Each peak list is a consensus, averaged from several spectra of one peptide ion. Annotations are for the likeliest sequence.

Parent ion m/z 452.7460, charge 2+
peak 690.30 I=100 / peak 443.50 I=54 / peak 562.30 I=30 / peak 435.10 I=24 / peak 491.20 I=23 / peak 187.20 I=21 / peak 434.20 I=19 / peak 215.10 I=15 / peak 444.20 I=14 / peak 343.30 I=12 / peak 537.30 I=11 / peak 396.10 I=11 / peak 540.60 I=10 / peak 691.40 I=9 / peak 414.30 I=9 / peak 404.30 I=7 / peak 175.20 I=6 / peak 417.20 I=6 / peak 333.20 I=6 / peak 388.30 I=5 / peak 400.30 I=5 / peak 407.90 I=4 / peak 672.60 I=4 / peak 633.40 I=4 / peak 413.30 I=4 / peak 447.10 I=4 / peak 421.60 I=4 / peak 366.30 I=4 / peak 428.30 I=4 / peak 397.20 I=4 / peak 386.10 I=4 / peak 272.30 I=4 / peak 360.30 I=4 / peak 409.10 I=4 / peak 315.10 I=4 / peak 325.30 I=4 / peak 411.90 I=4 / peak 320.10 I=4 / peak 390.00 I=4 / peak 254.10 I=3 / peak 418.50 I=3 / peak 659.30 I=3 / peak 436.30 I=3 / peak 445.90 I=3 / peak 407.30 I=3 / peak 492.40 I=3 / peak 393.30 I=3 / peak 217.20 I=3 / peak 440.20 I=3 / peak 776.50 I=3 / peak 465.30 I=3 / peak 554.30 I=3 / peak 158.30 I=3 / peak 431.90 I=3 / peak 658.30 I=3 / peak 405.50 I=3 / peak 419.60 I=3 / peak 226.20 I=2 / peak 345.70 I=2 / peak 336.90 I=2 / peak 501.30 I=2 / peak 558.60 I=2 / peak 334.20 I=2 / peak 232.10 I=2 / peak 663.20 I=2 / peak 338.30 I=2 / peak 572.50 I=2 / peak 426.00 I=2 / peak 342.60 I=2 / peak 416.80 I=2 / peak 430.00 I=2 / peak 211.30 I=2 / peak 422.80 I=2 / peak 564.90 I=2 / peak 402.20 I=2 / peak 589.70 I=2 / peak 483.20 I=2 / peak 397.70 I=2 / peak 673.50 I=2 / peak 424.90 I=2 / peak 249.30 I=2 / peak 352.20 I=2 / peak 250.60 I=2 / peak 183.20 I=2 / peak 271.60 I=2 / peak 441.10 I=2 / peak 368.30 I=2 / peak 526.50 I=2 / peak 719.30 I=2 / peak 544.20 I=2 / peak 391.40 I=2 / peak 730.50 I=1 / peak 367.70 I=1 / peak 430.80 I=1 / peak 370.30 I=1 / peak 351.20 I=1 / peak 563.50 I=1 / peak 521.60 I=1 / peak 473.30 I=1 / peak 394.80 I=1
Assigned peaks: y(1) = 175.20, a(2) = 187.20, b(2) or y(2)-17 = 215.10, y(2) = 232.10, b(3)-18 = 254.10, b(4)-18 = 325.30, y(3) = 333.20, b(4) = 343.30, y(4) = 404.30, b(5) = 414.30, p-18^2 = 443.50, y(5) = 491.20, y(5) 13C = 492.40, b(6) = 501.30, b(7)-18 = 554.30, y(6) = 562.30, y(7) = 633.40, y(8) = 690.30, y(8) 13C = 691.40
Sequence: TLGAASATGR
Match probability: 99%
Modified residues: none; Elemental formula: C36H65N13O14; Theoretical neutral mass: 903.4774 Da; Matched intensity: 52%; Bond coverage: 8 of 9; Protein match: DNA-directed RNA polymerase III subunit rpc31 (rpc31, Q8WZJ8); Residues: 119-128; Protein's organism: Schizosaccharomyces pombe; Residues whose order the peaks leave open: T1-L2

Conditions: The sample analysed here came from Schizosaccharomyces pombe. Fragmentation | CID. The fragment scans are low resolution (about ±0.5 m/z).